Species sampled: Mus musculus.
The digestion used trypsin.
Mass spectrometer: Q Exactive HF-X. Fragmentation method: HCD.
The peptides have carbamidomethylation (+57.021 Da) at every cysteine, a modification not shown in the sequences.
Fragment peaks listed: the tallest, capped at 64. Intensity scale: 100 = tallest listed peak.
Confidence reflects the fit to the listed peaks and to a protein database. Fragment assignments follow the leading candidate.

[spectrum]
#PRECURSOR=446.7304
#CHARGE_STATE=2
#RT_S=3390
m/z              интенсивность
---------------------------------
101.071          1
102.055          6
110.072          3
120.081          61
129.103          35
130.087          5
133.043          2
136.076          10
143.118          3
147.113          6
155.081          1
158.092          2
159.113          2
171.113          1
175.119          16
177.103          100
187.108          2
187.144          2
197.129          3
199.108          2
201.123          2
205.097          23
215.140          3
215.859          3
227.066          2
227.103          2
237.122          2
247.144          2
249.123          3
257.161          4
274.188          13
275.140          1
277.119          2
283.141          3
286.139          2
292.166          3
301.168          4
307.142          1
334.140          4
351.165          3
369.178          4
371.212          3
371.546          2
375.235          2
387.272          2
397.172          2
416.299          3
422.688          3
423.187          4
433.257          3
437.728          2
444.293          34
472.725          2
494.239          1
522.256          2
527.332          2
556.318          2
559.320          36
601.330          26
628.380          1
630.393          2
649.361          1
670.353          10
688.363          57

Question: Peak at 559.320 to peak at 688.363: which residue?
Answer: Taking the difference yields 129.043, in agreement with glutamate (E), residue mass 129.043.

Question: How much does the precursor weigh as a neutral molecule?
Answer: Applying (m/z − 1.00728) × 2 yields 891.446 Da.

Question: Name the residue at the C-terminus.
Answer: Residue: arginine (R).

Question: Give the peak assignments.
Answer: 175.119 is y1; 274.188 is y2; 387.272 is y3; 444.293 is y4; 559.320 is y5; 688.363 is y6; 205.097 is b2; 334.140 is b3; 158.092 is y1-NH3; 257.161 is y2-NH3; 670.353 is y6-H2O; 177.103 is a2; 437.728 is p-H2O++; 143.118 is GI-CO internal; 171.113 is GI internal; 249.123 is FE-CO internal; 277.119 is FE internal; 286.139 is DGI internal; 102.055 is Imm-E; 120.081 is Imm-F

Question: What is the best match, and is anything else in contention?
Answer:
- GFEDGIVR (99%)

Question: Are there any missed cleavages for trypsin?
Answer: No.

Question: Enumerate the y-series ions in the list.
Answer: y1, y2, y3, y4, y5 and y6.